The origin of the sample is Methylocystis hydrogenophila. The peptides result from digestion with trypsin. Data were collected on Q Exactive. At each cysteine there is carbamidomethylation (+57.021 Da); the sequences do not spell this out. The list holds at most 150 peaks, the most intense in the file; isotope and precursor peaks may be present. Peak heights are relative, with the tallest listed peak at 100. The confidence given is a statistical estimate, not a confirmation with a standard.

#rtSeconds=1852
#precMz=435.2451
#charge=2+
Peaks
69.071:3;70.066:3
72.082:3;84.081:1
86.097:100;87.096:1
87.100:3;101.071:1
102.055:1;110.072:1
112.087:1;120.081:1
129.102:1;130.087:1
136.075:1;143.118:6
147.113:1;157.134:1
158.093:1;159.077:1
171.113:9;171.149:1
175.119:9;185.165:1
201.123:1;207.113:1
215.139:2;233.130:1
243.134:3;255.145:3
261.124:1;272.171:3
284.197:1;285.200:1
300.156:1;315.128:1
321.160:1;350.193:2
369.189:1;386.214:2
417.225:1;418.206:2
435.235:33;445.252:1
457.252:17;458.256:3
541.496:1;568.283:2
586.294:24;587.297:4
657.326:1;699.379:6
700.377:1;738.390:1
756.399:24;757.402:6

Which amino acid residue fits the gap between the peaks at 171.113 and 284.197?
The separation is 113.084, consistent with leucine or isoleucine (L/I) at residue mass 113.084.

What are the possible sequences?
1. IGIEANPR (secure)

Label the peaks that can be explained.
70.07 = imm(P), 86.10 = imm(L/I), 87.10 = imm(L/I) isotope, 102.06 = imm(E), 112.09 = imm(R-NH3), 143.12 = a2, 158.09 = y1-NH3, 171.11 = b2, 175.12 = y1, 215.14 = int IE-CO, 243.13 = int IE, 255.15 = y2-NH3, 272.17 = y2, 284.20 = b3, 285.20 = b3 isotope, 300.16 = int GIE, 315.13 = int EAN, 350.19 = y6^2, 369.19 = y3-NH3, 386.21 = y3, 457.25 = y4, 458.26 = y4 isotope, 568.28 = y5-H2O, 586.29 = y5, 587.30 = y5 isotope, 699.38 = y6, 700.38 = y6 isotope, 738.39 = y7-H2O, 756.40 = y7, 757.40 = y7 isotope